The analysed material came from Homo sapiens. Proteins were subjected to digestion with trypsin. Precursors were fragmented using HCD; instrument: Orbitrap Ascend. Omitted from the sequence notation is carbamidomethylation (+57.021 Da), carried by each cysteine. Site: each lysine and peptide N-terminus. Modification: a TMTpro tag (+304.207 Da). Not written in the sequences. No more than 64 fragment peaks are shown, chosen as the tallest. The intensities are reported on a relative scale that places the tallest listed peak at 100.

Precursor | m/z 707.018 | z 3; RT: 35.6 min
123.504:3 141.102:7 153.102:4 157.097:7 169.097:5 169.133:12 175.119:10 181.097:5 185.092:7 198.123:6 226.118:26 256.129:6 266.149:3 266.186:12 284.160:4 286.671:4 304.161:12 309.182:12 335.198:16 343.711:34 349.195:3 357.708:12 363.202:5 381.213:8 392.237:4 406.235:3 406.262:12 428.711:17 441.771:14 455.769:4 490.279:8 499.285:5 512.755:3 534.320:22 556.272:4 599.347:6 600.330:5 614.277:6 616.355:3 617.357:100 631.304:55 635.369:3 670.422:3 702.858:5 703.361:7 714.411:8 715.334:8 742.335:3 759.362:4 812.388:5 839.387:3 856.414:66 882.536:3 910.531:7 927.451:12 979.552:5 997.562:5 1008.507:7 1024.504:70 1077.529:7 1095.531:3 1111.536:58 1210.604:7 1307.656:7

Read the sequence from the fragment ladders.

The neutral mass of the precursor (m/z 707.018, 3+) is 2118.032 Da.

From the C-terminus, the y series, with water plus one proton (19.018) as its origin:
y1 175.119: +156.101 = R
y2 304.161: +129.042 = E
y? 631.304: +327.143 = a gap of unknown composition
y? 759.362: +128.058 = Q
y? 856.414: +97.052 = P
y? 927.451: +71.037 = A
y? 1024.504: +97.053 = P
y? 1111.536: +87.032 = S
y? 1210.604: +99.068 = V
y? 1307.656: +97.052 = P
The last y ion falls 811.38 short of MH+, which corresponds to a gap of unknown composition

The b ladder begins at 1.007 (a proton) and is read from the N-terminus:
b1 406.262: +405.255 = T with the terminal +304.21
b2 534.320: +128.058 = Q
b3 715.334: +181.014 = T(+79.97)
b4 812.388: +97.054 = P
b6 1008.507: +196.119 = a gap that could be P + V
b7 1095.531: +87.024 = S

Together the steps give TQT(ph)PPVSPAPQ[gap 327.143]ER, with each open stretch written as its mass.

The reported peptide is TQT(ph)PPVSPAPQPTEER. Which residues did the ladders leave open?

PTE accounts for the 327.143 gap (calc. 327.143).
The peptide's calculated mass is 2118.032 Da.

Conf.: firm
Ion assignments: int(PA-CO) at 141.10, int(SP-CO) at 157.10, int(PA) at 169.10, y1+ at 175.12, int(SP) at 185.09, int(PQ-CO) at 198.12, int(PQ) at 226.12, int(SPA) at 256.13, int(PAP) at 266.15, int(PVS) at 284.16, y2+ at 304.16, int(PPVS) at 381.21, b1+ at 406.26, y7++ at 428.71, y9++ at 512.76, b2+ at 534.32, y10++ at 556.27, y5-NH3+ at 614.28, b3-H3PO4+ at 617.36, y5+ at 631.30, y13++ at 702.86, y13++ 13C at 703.36, b4-H3PO4+ at 714.41, b3+ at 715.33, y6-NH3+ at 742.34, y6+ at 759.36, b4+ at 812.39, y7-NH3+ at 839.39, y7+ at 856.41, b6-H3PO4+ at 910.53, y8+ at 927.45, b7-H3PO4+ at 997.56, b6+ at 1008.51, y9+ at 1024.50, b7-H2O+ at 1077.53, b7+ at 1095.53, y10+ at 1111.54, y11+ at 1210.60, y12+ at 1307.66